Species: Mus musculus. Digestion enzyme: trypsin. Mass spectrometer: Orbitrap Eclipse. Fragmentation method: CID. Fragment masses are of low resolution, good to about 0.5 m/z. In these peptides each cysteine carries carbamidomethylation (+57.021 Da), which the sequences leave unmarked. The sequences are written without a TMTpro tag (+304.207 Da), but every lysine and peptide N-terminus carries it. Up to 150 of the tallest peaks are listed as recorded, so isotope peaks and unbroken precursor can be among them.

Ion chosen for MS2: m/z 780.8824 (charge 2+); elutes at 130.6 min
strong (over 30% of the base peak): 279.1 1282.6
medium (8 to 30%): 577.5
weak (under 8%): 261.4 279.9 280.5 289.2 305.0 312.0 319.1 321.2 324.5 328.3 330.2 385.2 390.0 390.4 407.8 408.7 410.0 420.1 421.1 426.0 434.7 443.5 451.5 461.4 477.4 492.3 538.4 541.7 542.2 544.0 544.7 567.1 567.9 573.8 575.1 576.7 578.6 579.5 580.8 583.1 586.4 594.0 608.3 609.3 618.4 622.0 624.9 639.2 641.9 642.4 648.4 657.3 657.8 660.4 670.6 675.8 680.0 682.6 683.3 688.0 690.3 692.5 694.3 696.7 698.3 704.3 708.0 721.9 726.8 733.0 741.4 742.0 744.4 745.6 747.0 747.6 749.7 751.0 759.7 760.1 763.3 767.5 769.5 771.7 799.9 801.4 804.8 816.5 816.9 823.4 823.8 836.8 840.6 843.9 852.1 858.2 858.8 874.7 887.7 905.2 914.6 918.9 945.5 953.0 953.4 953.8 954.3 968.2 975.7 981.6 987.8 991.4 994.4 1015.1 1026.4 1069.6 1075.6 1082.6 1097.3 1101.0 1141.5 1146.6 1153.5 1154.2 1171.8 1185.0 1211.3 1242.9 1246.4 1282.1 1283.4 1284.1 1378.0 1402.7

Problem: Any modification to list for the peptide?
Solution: Negative.

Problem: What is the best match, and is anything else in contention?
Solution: DFMAALEAEPY, 0.99

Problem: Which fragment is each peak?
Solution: 279.1 [y2], 577.5 [b8²⁺], 608.3 [y5], 609.3 [y5 isotope], 953.4 [b6], 1082.6 [b7], 1153.5 [b8], 1282.6 [b9]

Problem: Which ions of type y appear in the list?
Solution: y2 and y5.

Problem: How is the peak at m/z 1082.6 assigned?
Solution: Identity of m/z 1082.6: b7 - the first 7 residues (DFMAALE), charge 1+.